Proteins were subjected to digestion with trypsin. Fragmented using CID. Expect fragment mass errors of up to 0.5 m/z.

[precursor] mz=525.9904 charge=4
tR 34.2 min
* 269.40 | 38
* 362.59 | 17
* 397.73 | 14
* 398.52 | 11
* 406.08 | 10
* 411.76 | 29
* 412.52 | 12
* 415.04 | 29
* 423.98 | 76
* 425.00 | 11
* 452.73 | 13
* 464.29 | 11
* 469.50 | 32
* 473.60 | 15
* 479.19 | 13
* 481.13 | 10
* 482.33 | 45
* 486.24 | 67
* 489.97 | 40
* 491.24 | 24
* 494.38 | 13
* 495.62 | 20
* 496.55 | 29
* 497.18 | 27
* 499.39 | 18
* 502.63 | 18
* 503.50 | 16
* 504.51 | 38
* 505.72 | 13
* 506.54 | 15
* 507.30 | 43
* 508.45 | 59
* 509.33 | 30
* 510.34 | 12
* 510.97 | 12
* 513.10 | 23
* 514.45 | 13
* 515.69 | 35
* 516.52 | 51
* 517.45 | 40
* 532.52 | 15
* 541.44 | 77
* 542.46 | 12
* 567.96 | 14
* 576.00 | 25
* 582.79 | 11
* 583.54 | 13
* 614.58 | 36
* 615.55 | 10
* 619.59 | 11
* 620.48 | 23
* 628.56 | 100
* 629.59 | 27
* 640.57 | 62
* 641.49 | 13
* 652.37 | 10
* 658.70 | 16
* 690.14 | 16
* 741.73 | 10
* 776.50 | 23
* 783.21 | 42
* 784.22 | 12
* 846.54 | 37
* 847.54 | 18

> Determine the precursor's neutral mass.
2099.932 Da, i.e. (m/z − 1.00728) × 4.

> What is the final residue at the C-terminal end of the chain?
It is lysine (K).

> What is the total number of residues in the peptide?
Its length is 17 residues.

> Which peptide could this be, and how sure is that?
HRQDWVDSGC(+71.04)PEESKEK (highly likely)

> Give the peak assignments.
ion	m/z
b4++	269.40
b6++	411.76
b7++	469.50
y4	491.24
y8++	510.97
b9++	541.44
y10++	582.79
y5	620.48
b10++	628.56
y11++	640.57
y12++	690.14
y13++	783.21
y7	846.54
y7 13C	847.54

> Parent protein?
Plexin domain-containing protein 2 (PLXDC2, Q6UX71), residues 362 to 378.

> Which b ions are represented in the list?
b4, b6, b7, b9 and b10.

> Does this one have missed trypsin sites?
The number of missed sites is 2: after R2 and K15.

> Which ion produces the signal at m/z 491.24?
The peak at m/z 491.24 is y4: the last 4 residues (SKEK), charge 1+.